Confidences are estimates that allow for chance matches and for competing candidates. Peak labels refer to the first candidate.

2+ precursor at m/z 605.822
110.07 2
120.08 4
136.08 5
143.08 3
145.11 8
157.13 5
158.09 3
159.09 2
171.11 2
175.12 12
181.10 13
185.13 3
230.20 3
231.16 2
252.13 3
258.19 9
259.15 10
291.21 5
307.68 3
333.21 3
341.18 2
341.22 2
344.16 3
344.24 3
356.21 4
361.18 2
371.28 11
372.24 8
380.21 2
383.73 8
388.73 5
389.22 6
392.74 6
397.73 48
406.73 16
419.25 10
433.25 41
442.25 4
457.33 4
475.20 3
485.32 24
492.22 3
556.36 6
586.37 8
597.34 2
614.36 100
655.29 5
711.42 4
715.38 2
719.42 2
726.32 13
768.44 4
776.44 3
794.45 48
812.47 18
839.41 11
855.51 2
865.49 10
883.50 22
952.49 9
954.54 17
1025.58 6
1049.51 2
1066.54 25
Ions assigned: imm. Y at 136.08, whole tag at 145.11, y1-NH3 at 158.09, y1 at 175.12, a1 at 231.16, b1 at 259.15, y3-NH3 at 344.16, a2 at 344.24, y3 at 361.18, b2 at 372.24, a3 at 457.33, y4-NH3 at 475.20, b3 at 485.32, y4 at 492.22, b4 at 556.36, y5 at 655.29, b5 at 719.42, y6 at 726.32, y7 at 839.41, y8 at 952.49
Rank 1: (itraq4)-NLLAYMGER
Posterior probability: 99%
Modifications: an iTRAQ 4-plex tag on the N-terminus; Formula: C50[13C]3H87N14[15N]O15S; Calculated mass: 1209.6298 Da; Matched intensity: 22%; Bond coverage: 7 of 8; Order not fixed by the main ion series: G7-E8

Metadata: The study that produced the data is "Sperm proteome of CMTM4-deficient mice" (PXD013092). Sample origin: Mus musculus. Conditions of this sample: material: sperm; itraq mix: Cmtm4 knockout and wild type. For digestion, trypsin was used. Tandem mass spectra were obtained on Q Exactive.